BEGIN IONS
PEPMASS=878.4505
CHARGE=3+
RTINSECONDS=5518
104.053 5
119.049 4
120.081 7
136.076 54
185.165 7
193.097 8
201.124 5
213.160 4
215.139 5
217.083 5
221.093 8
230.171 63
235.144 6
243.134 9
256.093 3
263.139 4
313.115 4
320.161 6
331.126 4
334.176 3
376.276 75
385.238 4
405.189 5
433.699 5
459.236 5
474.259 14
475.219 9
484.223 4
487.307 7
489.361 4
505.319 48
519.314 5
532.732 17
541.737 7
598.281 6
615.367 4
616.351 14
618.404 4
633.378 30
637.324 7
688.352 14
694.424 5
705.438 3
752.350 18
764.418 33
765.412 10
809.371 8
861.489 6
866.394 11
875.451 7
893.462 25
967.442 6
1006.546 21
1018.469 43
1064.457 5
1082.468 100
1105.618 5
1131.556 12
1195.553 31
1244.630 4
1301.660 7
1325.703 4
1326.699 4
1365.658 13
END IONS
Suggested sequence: (tmt)-PM(ox)YDGGTDIIGYVLEMQEK(tmt), 70%; (tmt)-P(ox)MYDGGTDIIGYVLEMQEK(tmt), 30%
Taxon: Mus musculus; Precursor neutral mass: 2632.330 Da
Annotation (best match): immonium M = 104.053 | immonium Y = 136.076 | VL-CO internal = 185.165 | GY-CO internal = 193.097 | VL internal = 213.160 | LE-CO internal = 215.139 | TD internal = 217.083 | GY internal = 221.093 | intact tag = 230.171 | YV-CO internal = 235.144 | LE internal = 243.134 | YV internal = 263.139 | GYV internal = 320.161 | DGGT internal = 331.126 | IGY internal = 334.176 | y1 = 376.276 | b2 = 474.259 | y2-H2O = 487.307 | y2 = 505.319 | y3-H2O = 615.367 | y3-NH3 = 616.351 | y3 = 633.378 | b3 = 637.324 | b4-CH4SO = 688.352 | b4 = 752.350 | y4 = 764.418 | b5 = 809.371 | b6 = 866.394 | y5-H2O = 875.451 | y5 = 893.462 | b7 = 967.442 | y6 = 1006.546 | b8-CH4SO = 1018.469 | b8-H2O = 1064.457 | b8 = 1082.468 | y7 = 1105.618 | b9-CH4SO = 1131.556 | b9 = 1195.553 | b10-CH4SO = 1244.630 | b11-CH4SO = 1301.660 | y9 = 1325.703 | y9 isotope = 1326.699 | b11 = 1365.658

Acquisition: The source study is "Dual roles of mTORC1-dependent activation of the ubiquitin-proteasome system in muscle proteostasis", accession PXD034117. The sample derives from Mus musculus. The sample: material: skeletal muscle. The sample was digested using trypsin. The instrument used was Q Exactive HF.